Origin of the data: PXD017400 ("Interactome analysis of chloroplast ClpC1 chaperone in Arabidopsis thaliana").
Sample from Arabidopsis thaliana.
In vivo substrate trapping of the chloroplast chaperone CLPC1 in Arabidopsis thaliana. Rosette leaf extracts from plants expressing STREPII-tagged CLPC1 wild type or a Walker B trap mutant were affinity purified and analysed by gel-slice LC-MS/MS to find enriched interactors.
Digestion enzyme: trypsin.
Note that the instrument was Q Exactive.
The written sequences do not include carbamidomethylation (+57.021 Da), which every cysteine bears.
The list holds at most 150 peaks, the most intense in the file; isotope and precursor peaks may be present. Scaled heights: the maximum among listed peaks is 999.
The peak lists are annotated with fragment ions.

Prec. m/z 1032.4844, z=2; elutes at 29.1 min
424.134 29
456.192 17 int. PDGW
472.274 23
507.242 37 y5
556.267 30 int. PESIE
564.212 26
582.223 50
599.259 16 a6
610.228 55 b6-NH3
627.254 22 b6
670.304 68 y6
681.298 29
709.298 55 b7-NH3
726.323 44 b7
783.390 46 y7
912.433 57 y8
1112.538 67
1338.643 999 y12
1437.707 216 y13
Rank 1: NGPDGWVPESIEIYSEGSK, probability 90%
Mods: none
Molecular formula: C91H134N22O33
Precursor error: +2.8 ppm
Explained intensity: 88%
Cleavages seen: 6 of 18
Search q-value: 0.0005